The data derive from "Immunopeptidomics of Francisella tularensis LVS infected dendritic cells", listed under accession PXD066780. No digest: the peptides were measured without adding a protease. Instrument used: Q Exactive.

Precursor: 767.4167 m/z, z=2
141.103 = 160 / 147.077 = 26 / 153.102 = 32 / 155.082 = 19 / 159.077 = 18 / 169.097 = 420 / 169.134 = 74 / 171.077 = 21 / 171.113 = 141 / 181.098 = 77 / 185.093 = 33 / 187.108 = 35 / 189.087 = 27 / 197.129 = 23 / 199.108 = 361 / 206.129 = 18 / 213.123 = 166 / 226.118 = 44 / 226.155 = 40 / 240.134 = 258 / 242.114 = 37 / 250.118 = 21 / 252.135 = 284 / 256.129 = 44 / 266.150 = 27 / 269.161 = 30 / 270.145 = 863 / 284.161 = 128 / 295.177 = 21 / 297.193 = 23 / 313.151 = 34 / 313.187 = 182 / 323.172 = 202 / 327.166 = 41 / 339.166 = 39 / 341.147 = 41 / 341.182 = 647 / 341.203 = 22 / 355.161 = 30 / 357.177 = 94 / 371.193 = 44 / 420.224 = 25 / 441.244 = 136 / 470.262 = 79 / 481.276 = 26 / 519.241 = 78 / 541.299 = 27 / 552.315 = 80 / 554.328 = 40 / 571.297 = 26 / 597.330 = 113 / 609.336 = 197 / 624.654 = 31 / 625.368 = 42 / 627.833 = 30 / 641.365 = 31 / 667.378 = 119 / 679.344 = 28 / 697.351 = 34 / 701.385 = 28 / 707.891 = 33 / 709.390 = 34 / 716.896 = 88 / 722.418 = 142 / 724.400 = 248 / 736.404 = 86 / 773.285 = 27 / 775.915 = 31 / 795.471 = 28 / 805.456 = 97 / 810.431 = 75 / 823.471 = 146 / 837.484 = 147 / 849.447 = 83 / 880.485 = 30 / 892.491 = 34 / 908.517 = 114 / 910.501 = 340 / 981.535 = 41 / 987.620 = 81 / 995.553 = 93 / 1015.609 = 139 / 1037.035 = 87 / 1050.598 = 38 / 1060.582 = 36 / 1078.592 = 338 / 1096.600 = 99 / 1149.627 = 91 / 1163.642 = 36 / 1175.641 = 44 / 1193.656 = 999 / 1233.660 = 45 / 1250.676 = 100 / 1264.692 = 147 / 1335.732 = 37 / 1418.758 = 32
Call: TPAAPTSALGPKASPAP [confident, 99%]
Molecular formula: C68H112N18O22
Monoisotopic mass: 1532.8199 Da
Precursor mass error: -0.7 ppm
Matched intensity: 70%
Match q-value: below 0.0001
Source protein: CCR4-NOT transcription complex subunit 3 (Cnot3, Q8K0V4)
Location: 345-361
Species: Mus musculus
Observed mass: 1532.819 Da
Peak labels: 187.108 -> y2, 284.161 -> y3, 371.193 -> y4, 667.378 -> y7, 724.400 -> y8, 837.484 -> y9, 908.517 -> y10, 995.553 -> y11, 1096.600 -> y12, 1193.656 -> y13, 597.330 -> y13^2, 1264.692 -> y14, 1335.732 -> y15, 716.896 -> y16^2, 199.108 -> b2, 270.145 -> b3, 341.182 -> b4, 697.351 -> b8, 810.431 -> b9, 1163.642 -> b13, 1250.676 -> b14, 1418.758 -> b16, 169.097 -> y2-H2O, 266.150 -> y3-H2O, 552.315 -> y6-H2O, 1078.592 -> y12-H2O, 1175.641 -> y13-H2O, 707.891 -> y16-H2O^2, 181.098 -> b2-H2O, 252.135 -> b3-H2O, 323.172 -> b4-H2O, 420.224 -> b5-H2O, 679.344 -> b8-H2O, 849.447 -> b10-H2O, 171.113 -> a2, 313.187 -> a4, 155.082 -> int(GP), 159.077 -> int(SA), 171.077 -> int(TS-H2O), 185.093 -> int(SP), 189.087 -> int(TS), 226.155 -> int(PK), 240.134 -> int(PAA), 256.129 -> int(ASP), 297.193 -> int(PKA), 327.166 -> int(ASPA), 357.177 -> int(APTS), 470.262 -> int(PTSAL), 481.276 -> int(PKASP)